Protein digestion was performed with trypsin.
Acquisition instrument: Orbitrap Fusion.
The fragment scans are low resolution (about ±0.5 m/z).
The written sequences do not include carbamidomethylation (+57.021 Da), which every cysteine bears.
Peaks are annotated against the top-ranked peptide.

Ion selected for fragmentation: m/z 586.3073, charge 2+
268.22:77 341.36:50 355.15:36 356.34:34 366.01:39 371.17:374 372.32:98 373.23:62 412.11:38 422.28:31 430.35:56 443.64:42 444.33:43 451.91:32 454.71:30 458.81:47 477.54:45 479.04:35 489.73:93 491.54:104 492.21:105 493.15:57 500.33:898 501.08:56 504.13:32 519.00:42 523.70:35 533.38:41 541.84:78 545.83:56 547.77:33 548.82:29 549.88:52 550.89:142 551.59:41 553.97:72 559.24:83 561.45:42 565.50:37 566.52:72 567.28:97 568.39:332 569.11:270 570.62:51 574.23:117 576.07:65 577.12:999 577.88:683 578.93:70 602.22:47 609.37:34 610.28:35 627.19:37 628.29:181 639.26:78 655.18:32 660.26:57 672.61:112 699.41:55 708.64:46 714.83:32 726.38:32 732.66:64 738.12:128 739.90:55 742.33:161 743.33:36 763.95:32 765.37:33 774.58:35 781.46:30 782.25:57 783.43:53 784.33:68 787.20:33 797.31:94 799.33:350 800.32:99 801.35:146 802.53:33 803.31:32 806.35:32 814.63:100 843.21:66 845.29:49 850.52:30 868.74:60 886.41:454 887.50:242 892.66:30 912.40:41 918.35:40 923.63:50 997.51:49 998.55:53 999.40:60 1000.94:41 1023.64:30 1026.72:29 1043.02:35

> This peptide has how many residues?
A total of 11 residues.

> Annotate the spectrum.
y3 +PVR (371.17), y5 +QE (628.29), y6 +N (742.33), y7 +G (799.33), y8 +S (886.41), y9 +L (999.40), y10++ +T (550.89), b8 (801.35), b10 +PV (997.51), y5-H2O (610.28), b3-H2O (268.22), b4-H2O (355.15), b8-NH3 (784.33), y4 or y9++ (500.33), prec-H2O++ (577.12), y3 isotope (372.32), y6 isotope (743.33), y7 isotope (800.32), b8 isotope (802.53), y8 isotope (887.50)

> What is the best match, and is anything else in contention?
ATLSGNQEPVR [0.99]